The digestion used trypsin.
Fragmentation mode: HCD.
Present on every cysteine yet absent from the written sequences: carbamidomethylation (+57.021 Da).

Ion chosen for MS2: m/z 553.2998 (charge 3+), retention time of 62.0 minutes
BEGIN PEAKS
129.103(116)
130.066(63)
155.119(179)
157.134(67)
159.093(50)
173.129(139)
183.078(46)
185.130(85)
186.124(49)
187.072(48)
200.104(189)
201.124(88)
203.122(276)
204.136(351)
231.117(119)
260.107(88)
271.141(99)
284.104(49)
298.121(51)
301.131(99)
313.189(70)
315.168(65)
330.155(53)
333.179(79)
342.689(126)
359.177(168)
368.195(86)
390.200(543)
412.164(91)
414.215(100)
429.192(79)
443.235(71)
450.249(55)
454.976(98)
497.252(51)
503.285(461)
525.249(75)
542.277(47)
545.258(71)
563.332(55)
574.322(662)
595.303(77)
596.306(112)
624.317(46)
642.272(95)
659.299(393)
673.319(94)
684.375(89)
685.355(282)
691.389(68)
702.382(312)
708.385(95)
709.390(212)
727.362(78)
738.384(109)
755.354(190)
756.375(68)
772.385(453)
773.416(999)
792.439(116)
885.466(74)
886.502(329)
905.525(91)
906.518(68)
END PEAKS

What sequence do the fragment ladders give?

The neutral mass calculated from the precursor m/z 553.2998 and charge 3+ is 1656.878 Da.

y ladder from the C-terminus, baseline water + proton = 19.018:
y2 204.136: +185.118 = maybe G + K; order not shown
y3 333.179: +129.043 = E
y4 390.200: +57.021 = G
y5 503.285: +113.085 = L/I
y6 574.322: +71.037 = A
y7 702.382: +128.060 = Q
y8 773.416: +71.034 = A
y9 886.502: +113.086 = L/I
Subtract the last y ion from the whole peptide (MH+): 771.38 = a gap, not read here

The b ions, taken from the N-terminus, build up from a proton (1.007):
b2 231.117: +230.110 = maybe E + T, or M + V; order not shown
b3 359.177: +128.060 = Q
b4 545.258: +186.081 = W
b5 659.299: +114.041 = N
b6 772.385: +113.086 = L/I
b7 885.466: +113.081 = L/I

What the steps support is {230.110}QWNLLAQALGE{185.118}; they leave the rest open. Leu and Ile weigh the same, so both are written L.

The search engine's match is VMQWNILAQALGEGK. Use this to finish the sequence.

230.110: VM, 230.109 by calculation
185.118: GK, 185.116 by calculation
Peptide mass: 1656.866 Da (calculated).

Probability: 99%
Explained peaks:
y8	773.416
y6	574.322
y4	390.200
y5	503.285
b6	772.385
b5	659.299
y2	204.136
y9	886.502
y7	702.382
y7-NH3	685.355
a2	203.122
b6-NH3	755.354
internal AQ	200.104
b3	359.177
y7-H2O++	342.689
b2	231.117
y1-H2O	129.103
internal WNI	414.215
internal WN	301.131
internal AQA	271.141
b5-NH3	642.272
y7-H2O	684.375
internal MQ	260.107
internal LA	185.130
y3	333.179
internal QWN	429.192
b7	885.466
b4	545.258
internal LAQ	313.189
internal LA-CO	157.134
y3-H2O	315.168
immonium W	159.093
y2-H2O	186.124
internal GE	187.072
internal QWNI	542.277